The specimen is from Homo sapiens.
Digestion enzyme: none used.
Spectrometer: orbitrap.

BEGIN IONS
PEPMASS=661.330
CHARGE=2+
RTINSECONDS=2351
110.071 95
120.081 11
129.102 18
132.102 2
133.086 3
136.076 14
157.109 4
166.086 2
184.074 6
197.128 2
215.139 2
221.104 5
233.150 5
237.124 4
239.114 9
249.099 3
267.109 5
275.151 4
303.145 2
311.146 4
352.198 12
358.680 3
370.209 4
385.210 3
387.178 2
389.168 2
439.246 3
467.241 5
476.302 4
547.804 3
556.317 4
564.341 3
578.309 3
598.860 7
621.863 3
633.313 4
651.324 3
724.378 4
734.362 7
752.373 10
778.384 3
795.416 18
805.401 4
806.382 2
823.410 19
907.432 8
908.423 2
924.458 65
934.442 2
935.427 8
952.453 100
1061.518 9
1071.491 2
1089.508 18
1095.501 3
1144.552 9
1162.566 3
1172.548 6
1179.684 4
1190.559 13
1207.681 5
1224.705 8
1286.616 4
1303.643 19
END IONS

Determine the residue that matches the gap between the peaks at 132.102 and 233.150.
The residue matching the gap of 101.048 is threonine (T), residue mass 101.048.

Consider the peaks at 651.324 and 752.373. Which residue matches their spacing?
It works out to 101.049, which fits threonine (T) (residue mass 101.048).

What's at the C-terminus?
Leucine or isoleucine, i.e. L/I.

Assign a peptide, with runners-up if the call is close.
RYFPSTAEHTL [99%]

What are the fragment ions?
y1: 132.10
y2: 233.15
y3: 370.21
b3: 467.24
b5: 651.32
b6: 752.37
b7: 823.41
b8: 952.45
b9: 1089.51
b10: 1190.56
y2-H2O: 215.14
y3-H2O: 352.20
b2-NH3: 303.15
b5-H2O: 633.31
b6-H2O: 734.36
b7-H2O: 805.40
b7-NH3: 806.38
b8-H2O: 934.44
b8-NH3: 935.43
b10-H2O: 1172.55
a3: 439.25
a6: 724.38
a7: 795.42
a8: 924.46
a9: 1061.52
a10: 1162.57
int. HT-H2O: 221.10
int. HT: 239.11
int. EH-H2O: 249.10
int. EH: 267.11
int. STAE: 389.17
immonium H: 110.07
immonium F: 120.08
immonium Y: 136.08